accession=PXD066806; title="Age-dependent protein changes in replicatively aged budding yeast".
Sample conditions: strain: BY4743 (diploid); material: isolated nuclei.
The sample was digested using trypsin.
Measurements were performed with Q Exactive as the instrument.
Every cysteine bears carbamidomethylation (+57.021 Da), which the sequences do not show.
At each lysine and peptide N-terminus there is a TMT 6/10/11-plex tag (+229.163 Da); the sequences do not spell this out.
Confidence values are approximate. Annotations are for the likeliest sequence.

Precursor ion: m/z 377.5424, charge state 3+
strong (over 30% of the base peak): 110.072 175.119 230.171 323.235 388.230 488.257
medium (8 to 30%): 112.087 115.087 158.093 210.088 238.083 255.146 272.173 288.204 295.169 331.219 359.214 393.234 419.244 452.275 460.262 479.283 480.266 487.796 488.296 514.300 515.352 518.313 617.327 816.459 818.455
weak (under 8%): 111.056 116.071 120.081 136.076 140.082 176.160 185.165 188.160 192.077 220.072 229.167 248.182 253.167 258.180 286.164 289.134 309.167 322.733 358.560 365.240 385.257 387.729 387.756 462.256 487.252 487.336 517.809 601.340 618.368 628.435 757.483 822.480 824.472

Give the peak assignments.
175.12,y1+
272.17,y2+
385.26,y3+
514.30,y4+
393.23,b1+
480.27,b2+
617.33,b3+
309.17,b3++
158.09,y1-NH3+
255.15,y2-NH3+
462.26,b2-H2O+
365.24,a1+
452.28,a2+
110.07,imm(H)
112.09,imm(R-NH3)
136.08,imm(Y)
230.17,cleaved tag

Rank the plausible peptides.
YSHELPR (high, 99%)

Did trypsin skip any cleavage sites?
Count: 0.